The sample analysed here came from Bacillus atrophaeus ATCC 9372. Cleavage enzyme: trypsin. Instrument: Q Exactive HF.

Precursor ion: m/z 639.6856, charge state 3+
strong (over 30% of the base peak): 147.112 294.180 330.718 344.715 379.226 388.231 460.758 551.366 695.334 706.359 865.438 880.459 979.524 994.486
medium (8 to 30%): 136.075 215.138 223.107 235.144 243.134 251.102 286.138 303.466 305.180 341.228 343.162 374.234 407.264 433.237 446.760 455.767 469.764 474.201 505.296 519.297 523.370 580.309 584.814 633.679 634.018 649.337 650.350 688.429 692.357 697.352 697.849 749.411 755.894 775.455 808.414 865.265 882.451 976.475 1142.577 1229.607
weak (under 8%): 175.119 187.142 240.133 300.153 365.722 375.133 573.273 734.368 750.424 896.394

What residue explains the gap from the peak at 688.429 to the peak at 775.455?
The distance between the peaks is 87.026, which fits the residue mass of serine (S), 87.032.

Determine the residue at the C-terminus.
Lysine (K)

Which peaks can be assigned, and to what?
136.075 is immonium Y | 147.112 is y1 | 223.107 is int. SY-CO | 251.102 is int. SY | 294.180 is y2 | 341.228 is b3 | 343.162 is int. ENV | 344.715 is b6(2+) | 375.133 is int. MEN | 379.226 is b7-H2O(2+) | 388.231 is b7(2+) | 407.264 is y3 | 460.758 is b8-H2O(2+) | 469.764 is b8(2+) | 474.201 is int. VMEN | 519.297 is b9(2+) | 523.370 is a5 | 551.366 is b5 | 584.814 is b10(2+) | 633.679 is precursor-H2O(3+) | 634.018 is precursor-H2O(3+) isotope | 649.337 is b11(2+) | 688.429 is b6 | 697.352 is b12-H2O(2+) | 697.849 is b12-NH3(2+) | 706.359 is b12(2+) | 749.411 is y6 | 755.894 is b13(2+) | 775.455 is b7 | 880.459 is y7 | 979.524 is y8 | 1142.577 is y9 | 1229.607 is y10

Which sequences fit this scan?
LARPLHSYVMENVLFK, 99%
Probably co-isolated: GDLEGIDFGASAK (2+), giving 286.138 is b3 | 305.180 is y3 | 433.237 is y5 | 580.309 is y6 | 695.334 is y7 | 808.414 is y8 | 865.438 is y9 | 994.486 is y10